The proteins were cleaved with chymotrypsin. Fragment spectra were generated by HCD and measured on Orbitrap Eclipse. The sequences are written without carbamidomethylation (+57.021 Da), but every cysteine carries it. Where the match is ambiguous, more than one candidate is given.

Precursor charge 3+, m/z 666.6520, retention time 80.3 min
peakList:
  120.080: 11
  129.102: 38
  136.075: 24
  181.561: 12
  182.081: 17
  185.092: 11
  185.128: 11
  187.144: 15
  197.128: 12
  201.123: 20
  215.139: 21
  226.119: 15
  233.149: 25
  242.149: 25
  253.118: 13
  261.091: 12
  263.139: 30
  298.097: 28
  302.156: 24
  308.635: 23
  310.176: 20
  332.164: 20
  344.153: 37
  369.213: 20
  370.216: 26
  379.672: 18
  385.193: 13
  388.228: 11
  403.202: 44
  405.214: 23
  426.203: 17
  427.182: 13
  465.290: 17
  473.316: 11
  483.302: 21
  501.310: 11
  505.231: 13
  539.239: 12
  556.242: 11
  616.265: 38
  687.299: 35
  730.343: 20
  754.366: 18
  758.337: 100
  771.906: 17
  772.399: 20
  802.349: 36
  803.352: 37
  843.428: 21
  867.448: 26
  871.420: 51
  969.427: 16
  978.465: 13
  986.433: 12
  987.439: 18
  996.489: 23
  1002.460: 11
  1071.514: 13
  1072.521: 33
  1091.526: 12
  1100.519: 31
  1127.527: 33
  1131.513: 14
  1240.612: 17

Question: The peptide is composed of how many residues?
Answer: 17 residues.

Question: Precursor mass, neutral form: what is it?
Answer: Take the m/z, subtract 1.00728, multiply what remains by 3, and you get 1996.934 Da.

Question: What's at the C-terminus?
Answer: It is tyrosine (Y).

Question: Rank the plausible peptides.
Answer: RCGNQAAIMELDDTLKY (99%)

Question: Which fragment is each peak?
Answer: 182.081 -> y1; 310.176 -> y2; 754.366 -> y6; 867.448 -> y7; 996.489 -> y8; 1127.527 -> y9; 1240.612 -> y10; 616.265 -> b5; 308.635 -> b5++; 687.299 -> b6; 344.153 -> b6++; 758.337 -> b7; 379.672 -> b7++; 871.420 -> b8; 1002.460 -> b9; 1131.513 -> b10; 730.343 -> a7; 843.428 -> a8; 136.075 -> Imm-Y

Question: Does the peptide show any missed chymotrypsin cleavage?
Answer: Cleavage was missed after L11 and L15, for a total of 2.